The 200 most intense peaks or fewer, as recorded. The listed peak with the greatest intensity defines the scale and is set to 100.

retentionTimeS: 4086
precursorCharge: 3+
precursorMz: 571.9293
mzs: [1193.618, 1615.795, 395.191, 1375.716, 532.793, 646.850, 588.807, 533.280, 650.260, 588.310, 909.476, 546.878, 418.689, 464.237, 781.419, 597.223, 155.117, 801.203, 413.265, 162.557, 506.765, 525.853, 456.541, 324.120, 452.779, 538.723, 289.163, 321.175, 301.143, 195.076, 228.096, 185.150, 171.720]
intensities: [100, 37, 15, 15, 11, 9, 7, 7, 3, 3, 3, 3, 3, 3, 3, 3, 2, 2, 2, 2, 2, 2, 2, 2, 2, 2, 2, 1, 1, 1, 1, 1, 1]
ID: [Gln->pyro-Glu]-QET[Phospho]VEC[Carbamidomethyl]LRKFNAR
Match probability: 0.90
PTMs: cyclisation to pyroglutamate on the N-terminus, phosphorylation on T3 and carbamidomethylation on C6
Elemental formula: C69H113N22O25PS
Calculated mass: 1712.7706 Da
Precursor mass error: -2.6 ppm
Bonds covered: 4 of 12
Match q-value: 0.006
Order not fixed by the main ion series: Q1-T3, L7-R13
Peak annotations:
* 1193.618 = y9
* 1375.716 = y11-H3PO4
* 532.793 = y8++
* 646.850 = y10++
* 588.807 = y9-NH3++
* 588.310 = y9-H2O++
* 324.120 = b3-H3PO4
* 452.779 = y7++

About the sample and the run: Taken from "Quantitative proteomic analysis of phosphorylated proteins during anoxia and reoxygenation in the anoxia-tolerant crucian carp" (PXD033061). The sample material stems from Carassius carassius. The proteins had been digested by trypsin. The spectra were recorded on Q Exactive.